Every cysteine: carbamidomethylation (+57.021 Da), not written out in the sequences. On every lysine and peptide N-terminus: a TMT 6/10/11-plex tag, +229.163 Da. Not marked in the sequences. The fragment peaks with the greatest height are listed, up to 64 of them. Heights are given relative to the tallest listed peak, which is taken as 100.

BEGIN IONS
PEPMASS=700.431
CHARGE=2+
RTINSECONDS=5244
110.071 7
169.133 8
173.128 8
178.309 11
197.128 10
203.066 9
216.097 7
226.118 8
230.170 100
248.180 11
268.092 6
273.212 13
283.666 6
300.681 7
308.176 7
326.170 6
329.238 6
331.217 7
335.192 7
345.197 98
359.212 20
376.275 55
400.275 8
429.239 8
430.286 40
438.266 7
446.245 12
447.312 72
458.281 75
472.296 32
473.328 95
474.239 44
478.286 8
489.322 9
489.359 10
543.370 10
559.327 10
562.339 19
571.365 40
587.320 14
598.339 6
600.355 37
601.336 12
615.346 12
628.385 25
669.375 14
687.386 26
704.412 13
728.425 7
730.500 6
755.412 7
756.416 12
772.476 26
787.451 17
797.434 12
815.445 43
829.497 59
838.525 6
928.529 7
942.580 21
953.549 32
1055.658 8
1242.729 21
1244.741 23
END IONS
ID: TLPSPIDAK
Chance of being right: 0.80
Neutral mass: 1398.847 Da
Identified fragments:
376.275,y1
447.312,y2
562.339,y3
772.476,y5
331.217,b1
628.385,b4
838.525,b6
953.549,b7
430.286,y2-17
326.170,internal PID
230.170,whole tag

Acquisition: The sample was sourced from Mus musculus. The sample: material: jejunal tissue. Protease: trypsin. The instrument was Orbitrap Fusion Lumos, and the fragmentation method was HCD.